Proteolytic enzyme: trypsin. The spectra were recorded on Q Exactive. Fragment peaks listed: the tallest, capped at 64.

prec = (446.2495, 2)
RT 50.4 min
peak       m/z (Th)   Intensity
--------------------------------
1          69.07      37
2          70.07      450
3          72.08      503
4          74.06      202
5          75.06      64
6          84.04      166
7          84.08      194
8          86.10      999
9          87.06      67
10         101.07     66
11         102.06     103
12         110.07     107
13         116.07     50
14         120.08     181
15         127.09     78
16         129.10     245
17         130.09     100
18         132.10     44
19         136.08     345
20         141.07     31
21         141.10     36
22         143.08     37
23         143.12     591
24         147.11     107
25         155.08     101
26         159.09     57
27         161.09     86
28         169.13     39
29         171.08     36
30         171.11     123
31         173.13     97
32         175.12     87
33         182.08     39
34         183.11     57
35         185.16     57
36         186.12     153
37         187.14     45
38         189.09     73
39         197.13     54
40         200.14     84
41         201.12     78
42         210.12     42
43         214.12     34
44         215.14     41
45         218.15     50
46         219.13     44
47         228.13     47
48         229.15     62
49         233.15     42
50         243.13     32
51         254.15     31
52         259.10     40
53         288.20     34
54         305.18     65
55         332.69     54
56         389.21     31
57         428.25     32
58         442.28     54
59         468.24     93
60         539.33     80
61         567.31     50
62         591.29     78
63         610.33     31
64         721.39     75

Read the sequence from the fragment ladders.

The precursor at m/z 446.2495 with charge 2+ has a neutral mass of 890.484 Da.

y-ion series, C-terminus onward, starting at 19.018 (water plus a proton):
y1 147.11: +128.09 = K
y2 218.15: +71.04 = A
y3 305.18: +87.03 = S
y4 468.24: +163.06 = Y
y5 567.31: +99.07 = V
y7 721.39: +154.08 = possibly G + P (order not shown)
Subtract the last y ion from the whole peptide (MH+): 170.10 = possibly A + V, or G + L/I (order not shown)

b ladder as read from the N-terminus, with a proton (1.007) as the base:
b2 171.11: +170.10 = possibly A + V, or G + L/I (order not shown)
b3 228.13: +57.02 = G

Across the two ladders, b 228.13 to the complement of y 567.31: 97.06 = P

Partial sequence: (170.10 Da)GPVYSAK.

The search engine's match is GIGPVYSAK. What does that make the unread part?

GI weighs 170.106, for the gap of 170.10.
Whole peptide: calculated 890.486 Da, measured 890.484.

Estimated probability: 0.99
Fragment assignments: 70.07 P immonium, 72.08 V immonium, 84.08 K-NH3 immonium, 86.10 L/I immonium, 127.09 internal GP-CO, 129.10 y1-H2O, 130.09 y1-NH3, 136.08 Y immonium, 143.12 a2, 147.11 y1, 155.08 internal GP, 169.13 internal PV-CO, 171.11 b2, 197.13 internal PV, 200.14 a3, 201.12 y2-NH3, 210.12 b3-H2O, 218.15 y2, 228.13 b3, 254.15 internal GPV, 305.18 y3, 332.69 y6(2+), 468.24 y4, 567.31 y5, 721.39 y7